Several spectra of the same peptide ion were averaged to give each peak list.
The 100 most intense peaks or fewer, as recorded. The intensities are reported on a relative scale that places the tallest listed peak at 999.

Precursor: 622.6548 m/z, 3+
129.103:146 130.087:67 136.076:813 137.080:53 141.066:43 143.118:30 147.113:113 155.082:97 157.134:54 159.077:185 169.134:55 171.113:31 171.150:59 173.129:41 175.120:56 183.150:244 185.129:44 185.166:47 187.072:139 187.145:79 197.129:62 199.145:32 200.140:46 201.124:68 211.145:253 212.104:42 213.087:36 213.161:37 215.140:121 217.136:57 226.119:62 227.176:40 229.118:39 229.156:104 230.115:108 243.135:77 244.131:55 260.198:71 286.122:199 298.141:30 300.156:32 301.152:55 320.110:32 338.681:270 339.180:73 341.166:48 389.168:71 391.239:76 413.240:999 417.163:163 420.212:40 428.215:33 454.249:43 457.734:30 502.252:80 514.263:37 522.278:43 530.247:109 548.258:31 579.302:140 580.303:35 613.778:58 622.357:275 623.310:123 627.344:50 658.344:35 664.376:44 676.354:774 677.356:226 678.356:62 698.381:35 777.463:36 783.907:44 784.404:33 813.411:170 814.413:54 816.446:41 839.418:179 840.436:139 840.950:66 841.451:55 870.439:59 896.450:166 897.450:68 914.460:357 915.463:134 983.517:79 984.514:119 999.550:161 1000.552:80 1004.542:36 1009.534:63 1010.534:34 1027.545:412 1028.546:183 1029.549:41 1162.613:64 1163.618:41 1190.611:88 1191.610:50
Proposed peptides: {"DALERLDTLYPGMMLK": "99%"}
Formula: C82H136N20O25S2
Bonds covered: 12 of 15
Protein: Single-stranded-DNA-specific exonuclease RecJ (recJ, P21893)
Location: 410-425
Taxon: Escherichia coli
Order not shown by the fragments: D1-A2, E4-L6
Peaks accounted for: y1-H2O = 129.103 | y1-NH3 = 130.087 | imm. Y = 136.076 | imm. Y iso1 = 137.080 | y1 = 147.113 | int. PG = 155.082 | int. AL-CO = 157.134 | a2 = 159.077 | int. AL = 185.129 | b2 = 187.072 | int. TL-CO = 187.145 | int. TL-H2O = 197.129 | int. LD-CO = 201.124 | int. TL = 215.140 | int. LD = 229.118 | int. LE = 243.135 | y2 = 260.198 | int. PGM = 286.122 | b3 = 300.156 | int. GMM = 320.110 | y6²⁺ = 338.681 | y6²⁺ iso1 = 339.180 | y3 = 391.239 | int. PGMM = 417.163 | y7²⁺ = 420.212 | b8²⁺ = 457.734 | int. ERLD = 514.263 | y4 = 522.278 | int. PGMML = 530.247 | y5 = 579.302 | y5 iso1 = 580.303 | y6 = 676.354 | y6 iso1 = 677.356 | y6 iso2 = 678.356 | b6 = 698.381 | y13²⁺ = 783.907 | y13²⁺ iso1 = 784.404 | b7 = 813.411 | b7 iso1 = 814.413 | y7 = 839.418 | b8-H2O = 896.450 | b8-H2O iso1 = 897.450 | b8 = 914.460 | b8 iso1 = 915.463 | a9 = 999.550 | a9 iso1 = 1000.552 | b9-H2O = 1009.534 | b9-H2O iso1 = 1010.534 | b9 = 1027.545 | b9 iso1 = 1028.546 | b9 iso2 = 1029.549 | a10 = 1162.613 | a10 iso1 = 1163.618 | b10 = 1190.611 | b10 iso1 = 1191.610

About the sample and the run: Sample source (organism): Escherichia coli. Peptide fragmentation: HCD.